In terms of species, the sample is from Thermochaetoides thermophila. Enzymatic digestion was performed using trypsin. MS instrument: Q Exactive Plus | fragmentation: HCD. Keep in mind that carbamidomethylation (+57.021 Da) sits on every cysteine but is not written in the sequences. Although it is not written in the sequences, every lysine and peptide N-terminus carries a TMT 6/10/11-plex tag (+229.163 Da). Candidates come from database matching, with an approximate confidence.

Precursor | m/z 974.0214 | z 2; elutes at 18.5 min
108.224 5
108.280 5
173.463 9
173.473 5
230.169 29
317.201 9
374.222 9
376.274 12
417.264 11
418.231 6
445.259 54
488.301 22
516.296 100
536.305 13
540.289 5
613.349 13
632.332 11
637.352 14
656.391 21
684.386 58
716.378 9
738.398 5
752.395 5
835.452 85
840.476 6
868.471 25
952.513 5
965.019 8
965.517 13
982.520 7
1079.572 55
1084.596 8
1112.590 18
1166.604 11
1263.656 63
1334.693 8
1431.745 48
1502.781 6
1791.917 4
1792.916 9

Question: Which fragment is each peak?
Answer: 376.27 is y1; 536.31 is y2; 637.35 is y3; 738.40 is y4; 835.45 is y5; 982.52 is y6; 1079.57 is y7; 540.29 is y7++; 1166.60 is y8; 1263.66 is y9; 632.33 is y9++; 1334.69 is y10; 1431.75 is y11; 716.38 is y11++; 1502.78 is y12; 317.20 is b1; 374.22 is b2; 445.26 is b3; 516.30 is b4; 613.35 is b5; 684.39 is b6; 868.47 is b8; 965.52 is b9; 1112.59 is b10; 417.26 is a3; 488.30 is a4; 656.39 is a6; 840.48 is a8; 1084.60 is a10; 965.02 is p-H2O++; 230.17 is intact tag

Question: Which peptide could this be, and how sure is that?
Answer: SGAAPAPSPFPTTCK
Estimated probability: 0.99

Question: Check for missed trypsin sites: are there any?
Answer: The peptide contains none.

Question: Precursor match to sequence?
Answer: Calculated m/z: 974.0241; error: -2.8 ppm.

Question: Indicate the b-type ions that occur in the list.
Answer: b1, b2, b3, b4, b5, b6, b8, b9 and b10.